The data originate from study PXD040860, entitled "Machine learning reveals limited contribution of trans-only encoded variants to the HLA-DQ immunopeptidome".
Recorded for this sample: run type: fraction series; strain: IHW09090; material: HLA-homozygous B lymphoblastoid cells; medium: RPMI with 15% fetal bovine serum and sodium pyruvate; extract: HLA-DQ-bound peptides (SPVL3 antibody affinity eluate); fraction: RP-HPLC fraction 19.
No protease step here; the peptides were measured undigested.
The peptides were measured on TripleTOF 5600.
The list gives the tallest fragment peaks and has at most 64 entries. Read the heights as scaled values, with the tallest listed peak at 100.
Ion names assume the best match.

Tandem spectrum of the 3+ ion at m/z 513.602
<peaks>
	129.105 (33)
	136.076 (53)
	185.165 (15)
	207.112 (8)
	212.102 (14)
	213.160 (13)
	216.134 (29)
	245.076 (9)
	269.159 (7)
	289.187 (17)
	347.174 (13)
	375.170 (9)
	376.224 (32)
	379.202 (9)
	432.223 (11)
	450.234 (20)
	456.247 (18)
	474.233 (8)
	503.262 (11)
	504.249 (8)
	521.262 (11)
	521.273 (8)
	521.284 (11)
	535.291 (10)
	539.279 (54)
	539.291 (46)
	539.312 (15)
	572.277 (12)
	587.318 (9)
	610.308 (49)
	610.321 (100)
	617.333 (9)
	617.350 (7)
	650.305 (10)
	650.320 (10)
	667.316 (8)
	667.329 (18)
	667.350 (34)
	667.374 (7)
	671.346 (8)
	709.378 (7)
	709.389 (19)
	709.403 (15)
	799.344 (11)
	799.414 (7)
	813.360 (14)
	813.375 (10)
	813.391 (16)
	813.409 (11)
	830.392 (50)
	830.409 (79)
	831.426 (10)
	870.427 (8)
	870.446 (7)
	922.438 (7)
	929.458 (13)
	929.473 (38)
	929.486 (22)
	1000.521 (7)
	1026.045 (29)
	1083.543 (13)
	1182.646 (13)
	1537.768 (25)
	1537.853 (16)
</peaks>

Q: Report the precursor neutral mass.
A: A neutral mass of 1537.784 Da follows from (m/z − 1.00728) × 3.

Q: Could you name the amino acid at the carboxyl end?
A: A, that is, alanine.

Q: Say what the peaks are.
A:
289.19  y3
376.22  y4
539.28  y5
709.39  y7
1083.54  y11
213.16  b2
456.25  b4
610.32  b6
667.35  b7
830.41  b8
929.47  b9
1000.52  b10
521.27  y5-H2O
535.29  b5-H2O
650.32  b7-NH3
813.38  b8-NH3
185.17  a2
212.10  internal NP
216.13  internal SK
375.17  internal PGGY
450.23  internal AYSK
474.23  internal PGGYV
136.08  immonium Y

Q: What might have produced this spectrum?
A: {"LVENPGGYVAYSKAA": 0.99}